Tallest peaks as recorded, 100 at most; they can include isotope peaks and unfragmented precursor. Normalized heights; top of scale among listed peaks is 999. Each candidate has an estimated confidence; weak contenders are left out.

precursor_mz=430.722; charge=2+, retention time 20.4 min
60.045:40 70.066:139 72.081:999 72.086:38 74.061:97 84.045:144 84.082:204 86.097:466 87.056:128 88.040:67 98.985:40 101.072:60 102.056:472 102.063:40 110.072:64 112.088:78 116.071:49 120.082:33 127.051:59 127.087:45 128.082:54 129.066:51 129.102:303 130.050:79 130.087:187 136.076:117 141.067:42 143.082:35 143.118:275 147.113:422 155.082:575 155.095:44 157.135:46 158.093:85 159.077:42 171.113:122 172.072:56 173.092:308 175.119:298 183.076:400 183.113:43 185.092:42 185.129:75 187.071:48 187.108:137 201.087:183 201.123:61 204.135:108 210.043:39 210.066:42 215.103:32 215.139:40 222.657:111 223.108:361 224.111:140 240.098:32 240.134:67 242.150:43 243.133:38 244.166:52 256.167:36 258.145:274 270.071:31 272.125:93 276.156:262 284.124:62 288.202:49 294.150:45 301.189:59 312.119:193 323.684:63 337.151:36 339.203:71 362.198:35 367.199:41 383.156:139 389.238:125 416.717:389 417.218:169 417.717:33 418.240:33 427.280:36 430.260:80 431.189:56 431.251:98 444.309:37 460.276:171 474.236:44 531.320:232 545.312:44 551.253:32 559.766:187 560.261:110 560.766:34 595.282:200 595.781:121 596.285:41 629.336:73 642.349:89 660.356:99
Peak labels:
- 102.056: a1
- 86.097: immonium L/I
- 147.113: y1
- 183.076: b2-H2O
- 173.092: a2
- 129.102: y1-H2O
- 258.145: y2-H2O
- 276.156: y2
- 84.082: immonium K-NH3
- 312.119: b3-H2O
- 130.087: y1-NH3
- 201.087: b2
- 460.276: y4
- 84.045: immonium E-H2O
- 383.156: b4-H2O
- 389.238: y3
- 660.356: y6
- 272.125: internal-AEA
- 642.349: y6-H2O
- 256.167: internal-AAI
Best match: EAEAAIEK
Estimated probability: 98%
Not ruled out: none
Mods: none
Elemental formula: C36H61N9O15
Theoretical neutral mass: 859.4287 Da
Matched intensity: 37%
Bond coverage: 5 of 7
Precursor neutral mass: 859.429 Da
Order not shown by the fragments: E1-A2, E3-A4

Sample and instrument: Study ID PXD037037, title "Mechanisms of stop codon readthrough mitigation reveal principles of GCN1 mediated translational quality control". The study's record names Caenorhabditis elegans and Homo sapiens. enzyme=trypsin. The mass spectrometer used was Q Exactive HF, with HCD as the fragmentation method.